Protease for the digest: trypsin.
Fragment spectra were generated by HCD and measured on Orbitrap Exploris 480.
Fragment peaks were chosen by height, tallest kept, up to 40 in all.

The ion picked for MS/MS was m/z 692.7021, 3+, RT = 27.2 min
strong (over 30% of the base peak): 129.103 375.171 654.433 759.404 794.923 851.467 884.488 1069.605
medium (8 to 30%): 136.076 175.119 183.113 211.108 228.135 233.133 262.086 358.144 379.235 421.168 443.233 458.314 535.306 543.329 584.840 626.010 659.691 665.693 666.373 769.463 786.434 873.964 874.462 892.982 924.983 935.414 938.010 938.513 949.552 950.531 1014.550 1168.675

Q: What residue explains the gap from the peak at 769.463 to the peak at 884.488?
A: The residue mass of aspartate (D) is 115.027, which matches the gap of 115.025.

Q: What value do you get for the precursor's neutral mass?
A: M = (m/z − 1.00728) × 3 = 2075.084 Da.

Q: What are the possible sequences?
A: LNM[+15.9949]IAGEYVGKDDPVAIVR
Certainty: almost certain, 99%

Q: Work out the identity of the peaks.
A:
175.119  y1
458.314  y4
654.433  y6
769.463  y7
884.488  y8
1069.605  y10
535.306  y10++
1168.675  y11
584.840  y11++
666.373  y12++
759.404  y14++
794.923  y15++
851.467  y16++
924.983  y17++
228.135  b2
375.171  b3
892.982  y17-CH4SO++
211.108  b2-NH3
358.144  b3-NH3
262.086  internal-NM[+15.9949]
136.076  Imm-Y

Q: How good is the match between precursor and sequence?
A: theoretical_mz=692.6980; error=+5.9 ppm.

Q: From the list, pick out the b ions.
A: b2 and b3.